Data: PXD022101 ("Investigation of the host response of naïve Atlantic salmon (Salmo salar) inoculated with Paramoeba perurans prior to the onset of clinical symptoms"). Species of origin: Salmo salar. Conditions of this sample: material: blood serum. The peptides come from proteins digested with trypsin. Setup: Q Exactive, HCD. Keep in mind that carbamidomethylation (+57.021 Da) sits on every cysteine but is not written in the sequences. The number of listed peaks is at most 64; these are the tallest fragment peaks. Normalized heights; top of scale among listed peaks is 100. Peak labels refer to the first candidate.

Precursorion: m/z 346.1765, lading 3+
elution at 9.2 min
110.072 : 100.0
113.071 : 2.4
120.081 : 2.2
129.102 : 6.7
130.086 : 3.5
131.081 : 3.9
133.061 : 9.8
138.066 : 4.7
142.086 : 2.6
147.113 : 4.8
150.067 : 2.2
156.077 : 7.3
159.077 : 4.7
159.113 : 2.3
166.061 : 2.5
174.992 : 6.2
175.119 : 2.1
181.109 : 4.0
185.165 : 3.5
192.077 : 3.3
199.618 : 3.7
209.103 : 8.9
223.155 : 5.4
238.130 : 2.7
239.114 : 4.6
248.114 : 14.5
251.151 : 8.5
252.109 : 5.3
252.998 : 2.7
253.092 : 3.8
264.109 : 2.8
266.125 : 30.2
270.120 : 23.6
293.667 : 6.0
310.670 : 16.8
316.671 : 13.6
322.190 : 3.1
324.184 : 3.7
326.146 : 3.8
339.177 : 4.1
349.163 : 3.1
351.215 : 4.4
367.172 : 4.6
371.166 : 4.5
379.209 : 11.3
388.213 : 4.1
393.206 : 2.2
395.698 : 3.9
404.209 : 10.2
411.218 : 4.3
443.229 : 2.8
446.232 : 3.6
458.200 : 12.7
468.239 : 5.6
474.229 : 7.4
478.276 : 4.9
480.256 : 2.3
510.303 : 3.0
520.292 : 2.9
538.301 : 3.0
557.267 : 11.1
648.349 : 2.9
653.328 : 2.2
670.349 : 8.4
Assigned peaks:
m/z 110.072: imm H
m/z 131.081: a(2)
m/z 133.061: y(1)
m/z 159.077: b(2)
m/z 181.109: internal AH-CO
m/z 209.103: internal AH
m/z 223.155: internal HL-CO
m/z 239.114: internal TH
m/z 251.151: internal HL
m/z 252.109: y(2)-H2O
m/z 253.092: y(2)-NH3
m/z 266.125: internal GAH
m/z 270.120: y(2)
m/z 322.190: internal AHL
m/z 326.146: internal STH
m/z 339.177: a(4)
m/z 349.163: b(4)-H2O
m/z 367.172: b(4)
m/z 371.166: y(3)
m/z 379.209: internal GAHL
m/z 395.698: y(7)-NH3++
m/z 404.209: y(7)++
m/z 458.200: y(4)
m/z 468.239: y(9)++
m/z 480.256: b(5)
m/z 557.267: y(5)
m/z 648.349: b(7)-H2O
m/z 653.328: y(6)-NH3
m/z 670.349: y(6)
Top hit: TGAHLVSTHN
Estimated confidence: 99%
Chemical formula: C43H69N15O15 | Monoisotopic mass: 1035.5098 Da | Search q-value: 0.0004 | Protein match: Lectin (LOC106597314, A0A1S3QVR5) | Species: Salmo salar | Measured neutral mass: 1035.508 Da | Residues the ladder does not order: none